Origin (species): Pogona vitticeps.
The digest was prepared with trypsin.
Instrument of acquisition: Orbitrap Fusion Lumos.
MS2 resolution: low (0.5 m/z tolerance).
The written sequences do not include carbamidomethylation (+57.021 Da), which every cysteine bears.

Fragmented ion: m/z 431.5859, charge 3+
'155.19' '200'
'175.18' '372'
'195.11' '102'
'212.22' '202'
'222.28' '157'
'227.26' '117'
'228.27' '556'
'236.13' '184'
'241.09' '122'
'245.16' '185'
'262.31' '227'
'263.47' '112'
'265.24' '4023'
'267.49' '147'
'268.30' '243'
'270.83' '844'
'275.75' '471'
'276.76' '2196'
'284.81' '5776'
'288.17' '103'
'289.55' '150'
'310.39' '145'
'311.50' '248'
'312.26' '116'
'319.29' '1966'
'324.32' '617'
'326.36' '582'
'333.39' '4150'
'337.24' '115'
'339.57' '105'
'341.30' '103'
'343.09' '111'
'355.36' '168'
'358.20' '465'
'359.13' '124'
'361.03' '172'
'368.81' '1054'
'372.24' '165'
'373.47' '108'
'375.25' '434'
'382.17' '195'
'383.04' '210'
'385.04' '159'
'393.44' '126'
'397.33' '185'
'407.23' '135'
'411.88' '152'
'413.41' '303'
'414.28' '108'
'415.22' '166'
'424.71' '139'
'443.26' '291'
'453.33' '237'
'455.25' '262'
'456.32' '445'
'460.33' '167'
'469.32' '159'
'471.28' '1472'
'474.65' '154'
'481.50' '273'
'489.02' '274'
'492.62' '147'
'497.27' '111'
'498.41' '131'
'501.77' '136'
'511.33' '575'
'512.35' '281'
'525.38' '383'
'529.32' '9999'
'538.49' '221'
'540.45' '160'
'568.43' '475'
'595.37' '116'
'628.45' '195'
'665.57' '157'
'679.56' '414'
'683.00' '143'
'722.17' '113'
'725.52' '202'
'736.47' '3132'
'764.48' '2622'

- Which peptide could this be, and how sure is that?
  SGGRIPPVPGLSR
Certainty: firm

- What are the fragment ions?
  529.32 is y5 | 284.81 is b6(2+) | 333.39 is b7(2+) | 265.24 is y5(2+) | 764.48 is b8 | 471.28 is b5 | 511.33 is y5-H2O | 568.43 is b6 | 375.25 is y3 | 175.18 is y1 | 443.26 is a5 | 453.33 is b5-H2O | 262.31 is y2 | 725.52 is y7

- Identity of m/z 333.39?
  What appears at m/z 333.39 is b7(2+), namely the first 7 residues (SGGRIPP), charge 2+.

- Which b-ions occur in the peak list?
  b5, b6, b7 and b8.

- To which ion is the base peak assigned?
  The m/z 529.32 peak is y5, meaning the last 5 residues (PGLSR), charge 1+.